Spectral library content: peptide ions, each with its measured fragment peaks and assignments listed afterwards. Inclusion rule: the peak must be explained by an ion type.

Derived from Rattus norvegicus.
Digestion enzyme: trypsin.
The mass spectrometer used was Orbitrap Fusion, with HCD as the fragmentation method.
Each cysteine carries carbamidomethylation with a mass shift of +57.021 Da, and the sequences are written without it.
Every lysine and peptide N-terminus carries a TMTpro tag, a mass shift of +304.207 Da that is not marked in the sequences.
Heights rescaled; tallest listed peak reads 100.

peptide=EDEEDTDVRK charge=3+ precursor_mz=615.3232
304.213	3	y2²⁺
305.215	18	tag ion
345.235	4	y3-NH3²⁺
353.749	100	y3²⁺
434.257	9	b1
451.320	18	y1
461.786	22	y5²⁺
519.300	4	y6²⁺
519.799	4	y6²⁺ iso1
549.284	11	b2
583.823	4	y7²⁺
590.395	11	y2-NH3
648.343	9	y8²⁺
678.327	9	b3
689.464	4	y3-NH3
705.856	4	y9²⁺
706.490	5	y3
807.369	5	b4
922.396	17	b5
1138.471	24	b7
Probability correct: 99%

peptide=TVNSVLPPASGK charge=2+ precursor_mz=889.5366
211.144	2	int(LP)
266.150	2	int(PPA)
305.214	15	tag ion
353.182	2	int(PPAS)
378.267	2	a1
406.262	19	b1
430.761	7	y6²⁺
451.320	14	y1
477.335	3	a2
487.319	2	b2-H2O
505.330	12	b2
508.341	9	y2
591.378	2	a3
595.373	11	y3
619.373	12	b3
666.410	7	y4
678.410	4	a4
688.394	5	b4-H2O
706.404	26	b4
763.463	18	y5
777.478	11	a5
787.463	9	b5-H2O
805.473	37	b5
842.505	4	y6-H2O
860.515	100	y6
901.531	2	b6-NH3
918.557	41	b6
973.599	14	y7
Probability correct: 99%

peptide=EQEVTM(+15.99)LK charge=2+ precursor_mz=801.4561
305.214	14	tag ion
406.262	9	a1
434.257	32	b1
451.320	32	y1
534.321	5	a2
562.316	12	b2
564.404	16	y2
647.441	15	y3-CH4SO
663.363	12	a3
691.358	34	b3
711.439	4	y3
748.489	20	y4-CH4SO
762.432	8	a4
769.458	100	p-CH4SO²⁺
790.427	25	b4
812.488	7	y4
847.557	9	y5-CH4SO
863.479	3	a5
873.463	3	b5-H2O
891.475	18	b5
911.557	3	y5
974.512	11	b6-CH4SO
976.600	4	y6-CH4SO
1038.510	5	b6
1087.596	8	b7-CH4SO
1104.657	5	y7-CH4SO
1151.595	3	b7
Probability correct: 99%

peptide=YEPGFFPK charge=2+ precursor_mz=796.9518
120.081	8	immonium F
155.082	4	int(PG)
302.150	6	int(PGF)
305.215	25	tag ion
440.283	20	a1
449.218	3	int(PGFF)
451.320	23	y1
468.278	47	b1
548.373	100	y2
569.326	15	a2
597.321	58	b2
694.374	3	b3
695.442	19	y3
751.395	10	b4
842.511	3	y4
870.468	12	a5
898.463	20	b5
899.532	4	y5
996.584	29	y6
1017.536	7	a6
1045.532	16	b6
1107.615	4	y7-H2O
Probability correct: 99%

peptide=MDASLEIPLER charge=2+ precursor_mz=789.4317
175.119	97	y1
183.149	14	int(IP-CO)
211.144	11	int(IP)
243.134	8	int(LE)
287.135	8	y2-NH3
304.162	7	y2
305.214	28	tag ion
340.186	12	int(EIP)
408.260	13	a1
436.255	25	b1
497.271	45	y4-NH3
514.298	54	y4
551.281	46	b2
610.356	8	y5-NH3
622.319	16	b3
627.382	80	y5
691.340	7	b4-H2O
709.350	27	b4
756.423	9	y6
804.425	8	b5-H2O
822.435	20	b5
923.480	6	a6
951.477	69	b6
956.539	14	y8
1027.578	100	y9
1064.560	19	b7
1142.606	16	y10
Probability correct: 99%